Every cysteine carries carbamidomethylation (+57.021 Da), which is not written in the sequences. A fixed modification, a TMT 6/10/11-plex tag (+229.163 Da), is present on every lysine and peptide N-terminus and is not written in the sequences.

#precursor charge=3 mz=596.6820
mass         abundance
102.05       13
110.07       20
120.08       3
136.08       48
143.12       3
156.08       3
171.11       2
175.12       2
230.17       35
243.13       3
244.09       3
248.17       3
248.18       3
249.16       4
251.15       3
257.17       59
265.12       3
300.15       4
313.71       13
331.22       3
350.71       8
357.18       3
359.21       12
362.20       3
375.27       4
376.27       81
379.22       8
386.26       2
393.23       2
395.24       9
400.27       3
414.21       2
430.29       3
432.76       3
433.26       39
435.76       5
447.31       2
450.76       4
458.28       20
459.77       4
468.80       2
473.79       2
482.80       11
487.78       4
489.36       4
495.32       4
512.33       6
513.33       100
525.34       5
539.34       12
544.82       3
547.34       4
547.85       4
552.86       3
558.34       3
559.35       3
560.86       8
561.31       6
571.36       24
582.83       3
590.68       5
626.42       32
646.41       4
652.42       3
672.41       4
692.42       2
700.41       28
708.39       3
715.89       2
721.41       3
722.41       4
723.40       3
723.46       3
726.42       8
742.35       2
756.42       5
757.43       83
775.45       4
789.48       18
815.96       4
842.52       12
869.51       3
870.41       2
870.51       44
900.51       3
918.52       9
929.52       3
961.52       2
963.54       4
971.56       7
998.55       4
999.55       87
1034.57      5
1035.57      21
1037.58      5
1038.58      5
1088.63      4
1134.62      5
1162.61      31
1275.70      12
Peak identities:
513.33  y2
999.55  b7
757.43  b5
376.27  y1
257.17  y2 2+
136.08  imm(Y)
870.51  b6
230.17  whole tag
626.42  y3
1162.61  b8
700.41  b4
571.36  b3
458.28  b2
110.07  imm(H)
789.48  y4
313.71  y3 2+
102.05  imm(E)
359.21  b1
842.52  a6
1275.70  b9
918.52  y5
395.24  y4 2+
971.56  a7
590.68  prec-H2O 3+
1134.62  a8
1088.63  y7
450.76  y5-H2O 2+
459.77  y5 2+
495.32  y2-H2O
300.15  LEG internal
672.41  a4
544.82  y7 2+
251.15  LH internal
430.29  a2
243.13  LE internal
900.51  y5-H2O
143.12  GL-CO internal
331.22  a1
414.21  YLH internal
171.11  GL internal
Peptide matches:
1. EVLEGLEYLHK (confident)
Modifications: only the fixed ones | Elemental formula: C77[13C]8H136N16[15N]2O23 | Error: +0.4 ppm | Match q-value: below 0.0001 | Source protein: Serine/threonine-protein kinase OSR1 (OXSR1, A0ABI7WPD7) | Location: 129-139 | Species: Felis catus | Order taken from the database: none

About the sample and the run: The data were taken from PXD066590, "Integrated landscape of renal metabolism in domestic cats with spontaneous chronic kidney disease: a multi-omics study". Source species: Felis catus. Sample conditions: material: kidney cortex. The sample was digested using trypsin. Which instrument? Orbitrap Fusion Lumos.